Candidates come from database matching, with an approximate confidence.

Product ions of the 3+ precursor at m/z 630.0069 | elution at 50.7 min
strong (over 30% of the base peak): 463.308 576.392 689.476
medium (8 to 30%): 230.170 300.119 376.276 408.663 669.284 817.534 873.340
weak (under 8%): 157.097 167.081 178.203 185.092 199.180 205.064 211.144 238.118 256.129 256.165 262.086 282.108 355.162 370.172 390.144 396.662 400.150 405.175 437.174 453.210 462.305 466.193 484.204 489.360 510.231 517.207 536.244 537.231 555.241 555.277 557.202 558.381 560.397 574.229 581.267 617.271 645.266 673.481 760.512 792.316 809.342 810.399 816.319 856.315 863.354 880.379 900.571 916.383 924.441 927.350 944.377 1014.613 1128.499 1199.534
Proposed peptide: VGVPSDPSANM[Oxidation]GALISK[TMT6plex]
Probability correct: 99%
PTMs: oxidation on M11 and a TMT 6/10/11-plex tag on K17; Precursor error: +0.7 ppm; Matched intensity: 74%; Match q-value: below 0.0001; Species: Mus musculus
Ions assigned: y1+ at 376.28 | y2+ at 463.31 | y3+ at 576.39 | y4+ at 689.48 | y5+ at 760.51 | y6+ at 817.53 | b2+ at 157.10 | b3+ at 256.17 | b6+ at 555.28 | b9+ at 810.40 | b10+ at 924.44 | b12+ at 1128.50 | b13+ at 1199.53 | y3-H2O+ at 558.38 | y7-CH4SO+ at 900.57 | y8-CH4SO+ at 1014.61 | PS-H2O internal at 167.08 | PS internal at 185.09 | M[Oxidation]G internal at 205.06 | PSA-H2O internal at 238.12 | PSA internal at 256.13 | NM[Oxidation] internal at 262.09 | PSD-H2O internal at 282.11 | PSD internal at 300.12 | PSAN internal at 370.17 | ANM[Oxidation]G internal at 390.14 | PSDPS internal at 484.20 | PSANM[Oxidation] internal at 517.21 | PSDPSA internal at 555.24 | PSANM[Oxidation]G internal at 574.23 | intact tag at 230.17

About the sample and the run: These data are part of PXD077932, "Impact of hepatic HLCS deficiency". The sample originates from Mus musculus. Recorded for this sample: run type: fraction series; material: liver; genotype: Hlcs floxed; time: 24 h fasted; tmt mix: eGFP-injected control and iCre-injected Hlcs liver knockout; fraction: 15. Digestion was done with trypsin. Fragmentation by HCD; spectra measured on Orbitrap Fusion Lumos.